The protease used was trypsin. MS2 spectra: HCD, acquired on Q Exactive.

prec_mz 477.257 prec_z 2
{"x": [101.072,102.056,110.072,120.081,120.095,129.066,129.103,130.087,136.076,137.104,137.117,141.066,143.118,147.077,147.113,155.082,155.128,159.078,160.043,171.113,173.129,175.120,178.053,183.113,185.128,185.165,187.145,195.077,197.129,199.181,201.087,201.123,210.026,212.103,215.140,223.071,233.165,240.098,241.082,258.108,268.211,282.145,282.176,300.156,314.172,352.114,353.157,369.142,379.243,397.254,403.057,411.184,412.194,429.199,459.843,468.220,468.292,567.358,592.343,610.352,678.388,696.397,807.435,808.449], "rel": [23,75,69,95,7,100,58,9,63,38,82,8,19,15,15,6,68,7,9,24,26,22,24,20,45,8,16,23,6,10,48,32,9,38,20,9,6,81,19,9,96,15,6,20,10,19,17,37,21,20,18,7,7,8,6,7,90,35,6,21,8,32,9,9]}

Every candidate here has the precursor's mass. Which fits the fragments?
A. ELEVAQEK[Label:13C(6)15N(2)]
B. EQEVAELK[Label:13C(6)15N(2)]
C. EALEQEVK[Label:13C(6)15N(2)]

B, that is, EQEVAELK[Label:13C(6)15N(2)].

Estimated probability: 99%
Interpreted peaks: 101.07 -> Imm-Q | 102.06 -> a1 | 137.12 -> y1-H2O | 155.13 -> y1 | 240.10 -> b2-H2O | 241.08 -> b2-NH3 | 258.11 -> b2 | 268.21 -> y2 | 282.15 -> int(EVA-H2O) | 300.16 -> int(EVA) | 314.17 -> int(AEL) | 369.14 -> b3-H2O | 379.24 -> y3-H2O | 397.25 -> y3 | 429.20 -> int(EVAE) | 468.29 -> y4 | 567.36 -> y5 | 678.39 -> y6-H2O | 696.40 -> y6 | 807.44 -> y7-NH3